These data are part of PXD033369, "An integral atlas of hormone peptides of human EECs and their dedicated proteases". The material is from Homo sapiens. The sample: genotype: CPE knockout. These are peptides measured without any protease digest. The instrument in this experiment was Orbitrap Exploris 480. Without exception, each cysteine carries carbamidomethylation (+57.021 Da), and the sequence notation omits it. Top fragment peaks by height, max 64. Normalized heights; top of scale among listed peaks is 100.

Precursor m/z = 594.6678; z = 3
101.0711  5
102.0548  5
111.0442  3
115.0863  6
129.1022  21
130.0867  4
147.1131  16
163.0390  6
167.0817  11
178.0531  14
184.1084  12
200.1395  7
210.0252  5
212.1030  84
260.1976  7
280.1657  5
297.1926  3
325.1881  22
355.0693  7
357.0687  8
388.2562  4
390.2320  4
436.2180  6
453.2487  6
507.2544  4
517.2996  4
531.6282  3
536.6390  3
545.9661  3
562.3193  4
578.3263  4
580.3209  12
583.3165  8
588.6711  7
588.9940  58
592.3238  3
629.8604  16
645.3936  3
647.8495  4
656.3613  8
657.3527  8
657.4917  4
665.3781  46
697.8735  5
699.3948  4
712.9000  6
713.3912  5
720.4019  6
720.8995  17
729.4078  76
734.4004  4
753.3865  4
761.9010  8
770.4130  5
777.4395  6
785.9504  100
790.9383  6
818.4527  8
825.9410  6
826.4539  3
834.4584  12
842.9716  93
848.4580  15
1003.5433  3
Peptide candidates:
  PNIQAVRTQEKEQIK | very high, 99%
Mods: none
Formula: C76H132N24O25
Theoretical neutral mass: 1780.9795 Da
Error: +1.1 ppm
Share of listed intensity explained: 79%
Backbone bonds with an ion: 12 of 14
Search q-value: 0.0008
Order not fixed by the main ion series: T8-E10
Peaks accounted for:
m/z 785.9504: y13 2+
m/z 842.9716: y14 2+
m/z 212.1030: b2
m/z 729.4078: y12 2+
m/z 588.9940: prec-NH3 3+
m/z 665.3781: y11 2+
m/z 325.1881: b3
m/z 129.1022: y1-H2O
m/z 720.8995: y12-NH3 2+
m/z 629.8604: y10 2+
m/z 147.1131: y1
m/z 184.1084: a2
m/z 580.3209: y9 2+
m/z 834.4584: y14-NH3 2+
m/z 818.4527: b14 2+
m/z 761.9010: b13 2+
m/z 260.1976: y2
m/z 720.4019: y12-H2O 2+
m/z 453.2487: b4
m/z 777.4395: y13-NH3 2+
m/z 436.2180: b4-NH3
m/z 697.8735: b12 2+
m/z 101.0711: imm(Q)
m/z 102.0548: imm(E)
m/z 562.3193: y14 3+
m/z 753.3865: b13-NH3 2+
m/z 390.2320: b7 2+
m/z 517.2996: y4
m/z 388.2562: y3
m/z 130.0867: y1-NH3
m/z 507.2544: b5-NH3
m/z 645.3936: y5
m/z 1003.5433: y8
m/z 297.1926: a3